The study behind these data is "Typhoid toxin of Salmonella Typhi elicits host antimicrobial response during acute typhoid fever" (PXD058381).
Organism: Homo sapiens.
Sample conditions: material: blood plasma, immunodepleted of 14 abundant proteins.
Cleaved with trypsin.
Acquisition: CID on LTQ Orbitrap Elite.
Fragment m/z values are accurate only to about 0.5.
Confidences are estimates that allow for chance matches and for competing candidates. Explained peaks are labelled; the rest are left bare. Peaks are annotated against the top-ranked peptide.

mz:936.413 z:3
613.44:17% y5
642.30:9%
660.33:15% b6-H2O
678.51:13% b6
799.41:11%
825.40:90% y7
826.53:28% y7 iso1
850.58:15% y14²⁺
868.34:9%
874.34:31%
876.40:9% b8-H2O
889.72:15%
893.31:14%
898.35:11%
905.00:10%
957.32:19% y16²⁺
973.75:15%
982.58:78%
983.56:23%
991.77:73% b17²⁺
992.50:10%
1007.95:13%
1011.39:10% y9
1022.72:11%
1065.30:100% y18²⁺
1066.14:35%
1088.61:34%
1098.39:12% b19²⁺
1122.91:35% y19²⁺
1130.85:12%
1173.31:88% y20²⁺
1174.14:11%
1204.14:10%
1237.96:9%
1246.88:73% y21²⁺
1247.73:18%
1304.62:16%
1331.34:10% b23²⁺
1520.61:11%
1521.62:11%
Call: EGKFTDSEN[+0.9840]VC[+57.0215]QERDADPDTFFAK
Probability: 0.50
Not ruled out: EGKFTDSENVC[+57.0215]Q[+0.9840]ERDADPDTFFAK (confidence 0.20); EGKFTDSENVC[+57.0215]QERDADPDTFFAK at M+1 (confidence 0.10)
Source protein: Afamin (AFM, P43652); Residues: 330-353